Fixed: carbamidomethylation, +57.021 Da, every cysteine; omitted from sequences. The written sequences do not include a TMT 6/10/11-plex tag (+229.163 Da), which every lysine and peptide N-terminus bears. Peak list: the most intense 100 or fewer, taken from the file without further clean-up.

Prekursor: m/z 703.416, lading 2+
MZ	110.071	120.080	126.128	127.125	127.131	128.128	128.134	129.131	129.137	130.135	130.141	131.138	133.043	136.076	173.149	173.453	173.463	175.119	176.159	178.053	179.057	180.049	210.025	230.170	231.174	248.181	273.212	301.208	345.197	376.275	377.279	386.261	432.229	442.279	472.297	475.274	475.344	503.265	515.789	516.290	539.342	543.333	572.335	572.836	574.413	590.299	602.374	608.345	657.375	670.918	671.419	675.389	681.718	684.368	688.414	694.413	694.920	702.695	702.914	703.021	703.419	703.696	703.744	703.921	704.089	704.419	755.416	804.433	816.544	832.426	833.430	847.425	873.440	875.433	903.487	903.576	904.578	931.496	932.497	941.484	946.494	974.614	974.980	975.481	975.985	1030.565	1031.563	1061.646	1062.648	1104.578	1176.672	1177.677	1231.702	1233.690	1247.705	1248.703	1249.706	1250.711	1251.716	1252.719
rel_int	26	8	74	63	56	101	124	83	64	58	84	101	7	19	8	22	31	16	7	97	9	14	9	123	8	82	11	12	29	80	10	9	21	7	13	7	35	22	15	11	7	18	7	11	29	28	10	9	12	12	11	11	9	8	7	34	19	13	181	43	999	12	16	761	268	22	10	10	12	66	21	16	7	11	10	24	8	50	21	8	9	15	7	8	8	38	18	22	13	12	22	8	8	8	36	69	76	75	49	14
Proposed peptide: DSASLEVVK
Assignment confidence: very strong
Mods: only the fixed ones
Intensity explained: 68%
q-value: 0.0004
Organism: Homo sapiens
Residues the ladder does not order: L5-E6
Ions assigned: [(126.128, "reporter ion"), (127.125, "reporter ion"), (127.131, "reporter ion"), (128.128, "reporter ion"), (128.134, "reporter ion"), (129.131, "reporter ion"), (129.137, "reporter ion"), (130.135, "reporter ion"), (130.141, "reporter ion"), (131.138, "reporter ion"), (230.170, "cleaved tag"), (231.174, "cleaved tag M+1"), (345.197, "b1"), (376.275, "y1"), (377.279, "y1 M+1"), (432.229, "b2"), (475.274, "a3"), (475.344, "y2"), (503.265, "b3"), (574.413, "y3"), (590.299, "b4"), (694.413, "p-18^2+"), (694.920, "p-18^2+ M+1"), (703.419, "p^2+"), (703.921, "p^2+ M+1"), (704.419, "p^2+ M+2"), (804.433, "a6"), (816.544, "y5"), (832.426, "b6"), (833.430, "b6 M+1"), (903.576, "y6"), (904.578, "y6 M+1"), (931.496, "b7"), (932.497, "b7 M+1"), (974.614, "y7"), (1030.565, "b8"), (1031.563, "b8 M+1"), (1061.646, "y8"), (1062.648, "y8 M+1")]

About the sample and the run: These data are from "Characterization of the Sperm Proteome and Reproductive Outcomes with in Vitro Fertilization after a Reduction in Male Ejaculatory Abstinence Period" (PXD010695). The sample is from Homo sapiens. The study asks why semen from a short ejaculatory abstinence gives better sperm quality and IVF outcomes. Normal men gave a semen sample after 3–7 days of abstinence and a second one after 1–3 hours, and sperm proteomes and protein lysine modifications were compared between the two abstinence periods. Sample details: material: sperm from semen; clinical group: normal. Proteolysis: trypsin. The mass spectrometer used was Orbitrap Fusion, with HCD as the fragmentation method.